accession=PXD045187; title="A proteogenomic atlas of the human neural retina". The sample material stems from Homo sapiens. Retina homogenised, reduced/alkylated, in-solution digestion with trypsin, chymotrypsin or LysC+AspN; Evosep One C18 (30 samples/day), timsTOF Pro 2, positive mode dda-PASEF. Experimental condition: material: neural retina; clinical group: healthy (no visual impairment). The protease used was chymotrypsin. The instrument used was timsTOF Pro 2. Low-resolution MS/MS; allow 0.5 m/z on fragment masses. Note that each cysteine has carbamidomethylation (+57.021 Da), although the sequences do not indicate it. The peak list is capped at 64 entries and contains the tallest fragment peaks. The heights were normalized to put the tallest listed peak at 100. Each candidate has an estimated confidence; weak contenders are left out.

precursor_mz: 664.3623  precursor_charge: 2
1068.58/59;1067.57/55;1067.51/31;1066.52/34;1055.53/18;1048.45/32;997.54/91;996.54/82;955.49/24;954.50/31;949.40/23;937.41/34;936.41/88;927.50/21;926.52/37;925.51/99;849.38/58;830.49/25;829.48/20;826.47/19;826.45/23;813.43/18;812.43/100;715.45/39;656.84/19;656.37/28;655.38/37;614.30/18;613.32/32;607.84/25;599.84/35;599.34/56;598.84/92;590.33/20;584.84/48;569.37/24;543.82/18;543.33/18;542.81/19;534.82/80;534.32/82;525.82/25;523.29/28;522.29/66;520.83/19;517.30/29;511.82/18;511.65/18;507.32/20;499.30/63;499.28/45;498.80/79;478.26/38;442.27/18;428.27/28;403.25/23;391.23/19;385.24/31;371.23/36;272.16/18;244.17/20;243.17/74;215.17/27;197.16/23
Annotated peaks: 215.17 = a2; 243.17 = b2; 371.23 = b3; 403.25 = y4; 498.80 = b9(2+); 499.30 = b4; 543.33 = y10(2+); 569.37 = y6-H2O; 607.84 = y11(2+); 613.32 = b5; 655.38 = precursor-H2O(2+); 715.45 = y7; 812.43 = b7; 813.43 = b7+i; 829.48 = y8; 925.51 = b8; 926.52 = b8+i; 996.54 = b9; 1067.57 = b10
Sequences that fit:
* LEQQNKALAAEL (0.99)
Modified residues: none | Calculated monoisotopic mass: 1326.7143 Da | Error: -3.2 ppm | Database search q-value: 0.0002 | From protein: Glial fibrillary acidic protein (GFAP, P14136) | Protein positions: 90-101